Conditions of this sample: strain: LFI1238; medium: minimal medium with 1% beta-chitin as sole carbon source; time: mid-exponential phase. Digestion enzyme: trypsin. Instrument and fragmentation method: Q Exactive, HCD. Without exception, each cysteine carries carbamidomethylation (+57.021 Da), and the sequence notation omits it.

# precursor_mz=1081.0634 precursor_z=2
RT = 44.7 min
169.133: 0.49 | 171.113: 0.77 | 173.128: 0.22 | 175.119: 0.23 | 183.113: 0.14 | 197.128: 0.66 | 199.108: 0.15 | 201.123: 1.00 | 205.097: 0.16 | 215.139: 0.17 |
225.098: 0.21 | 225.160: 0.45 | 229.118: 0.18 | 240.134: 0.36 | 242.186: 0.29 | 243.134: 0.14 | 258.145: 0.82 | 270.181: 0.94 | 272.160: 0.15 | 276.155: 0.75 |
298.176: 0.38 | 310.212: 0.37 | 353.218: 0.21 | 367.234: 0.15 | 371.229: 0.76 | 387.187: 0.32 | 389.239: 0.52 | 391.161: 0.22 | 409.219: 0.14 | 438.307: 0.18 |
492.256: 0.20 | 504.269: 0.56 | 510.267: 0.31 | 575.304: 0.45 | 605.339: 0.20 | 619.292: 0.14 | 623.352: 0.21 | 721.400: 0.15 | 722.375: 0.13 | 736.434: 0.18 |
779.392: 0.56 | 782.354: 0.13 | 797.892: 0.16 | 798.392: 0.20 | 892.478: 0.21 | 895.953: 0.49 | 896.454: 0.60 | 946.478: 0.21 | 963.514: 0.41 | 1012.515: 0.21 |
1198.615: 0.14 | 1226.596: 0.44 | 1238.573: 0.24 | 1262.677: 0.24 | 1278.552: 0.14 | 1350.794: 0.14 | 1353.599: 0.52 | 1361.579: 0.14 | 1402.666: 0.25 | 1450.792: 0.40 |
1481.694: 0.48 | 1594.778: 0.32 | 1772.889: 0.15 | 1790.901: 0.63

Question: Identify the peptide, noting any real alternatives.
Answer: GLVTPVLKDCDALGFADIEK (prob. 99%)

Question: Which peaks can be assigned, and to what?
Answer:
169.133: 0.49 [int PV-CO] | 171.113: 0.77 [b2] | 173.128: 0.22 [int VT-CO] | 175.119: 0.23 [none] | 183.113: 0.14 [int VT-H2O] | 197.128: 0.66 [int PV] | 199.108: 0.15 [int TP] | 201.123: 1.00 [int VT] | 205.097: 0.16 [int GF] | 215.139: 0.17 [int IE-CO] |
225.098: 0.21 [none] | 225.160: 0.45 [none] | 229.118: 0.18 [int DI] | 240.134: 0.36 [none] | 242.186: 0.29 [a3] | 243.134: 0.14 [int IE] | 258.145: 0.82 [y2-H2O] | 270.181: 0.94 [b3] | 272.160: 0.15 [none] | 276.155: 0.75 [y2] |
298.176: 0.38 [int VTP] | 310.212: 0.37 [int PVL] | 353.218: 0.21 [b4-H2O] | 367.234: 0.15 [none] | 371.229: 0.76 [b4] | 387.187: 0.32 [none] | 389.239: 0.52 [y3] | 391.161: 0.22 [int GFAD] | 409.219: 0.14 [none] | 438.307: 0.18 [int PVLK] |
492.256: 0.20 [none] | 504.269: 0.56 [y4] | 510.267: 0.31 [none] | 575.304: 0.45 [y5] | 605.339: 0.20 [none] | 619.292: 0.14 [none] | 623.352: 0.21 [none] | 721.400: 0.15 [none] | 722.375: 0.13 [y6] | 736.434: 0.18 [none] |
779.392: 0.56 [y7] | 782.354: 0.13 [none] | 797.892: 0.16 [y14²⁺] | 798.392: 0.20 [y14²⁺ 13C] | 892.478: 0.21 [y8] | 895.953: 0.49 [y16²⁺] | 896.454: 0.60 [y16²⁺ 13C] | 946.478: 0.21 [y17²⁺] | 963.514: 0.41 [y9] | 1012.515: 0.21 [none] |
1198.615: 0.14 [b11] | 1226.596: 0.44 [none] | 1238.573: 0.24 [y11] | 1262.677: 0.24 [none] | 1278.552: 0.14 [none] | 1350.794: 0.14 [none] | 1353.599: 0.52 [y12] | 1361.579: 0.14 [none] | 1402.666: 0.25 [none] | 1450.792: 0.40 [none] |
1481.694: 0.48 [y13] | 1594.778: 0.32 [y14] | 1772.889: 0.15 [b17] | 1790.901: 0.63 [y16]
Another precursor seems to contribute: ALSHTLLM(ox)FDSFYDVEEK (2+), giving 272.160: b3, 409.219: b4, 510.267: b5, 619.292: y5, 623.352: b6, 736.434: b7, 782.354: y6, 1278.552: y10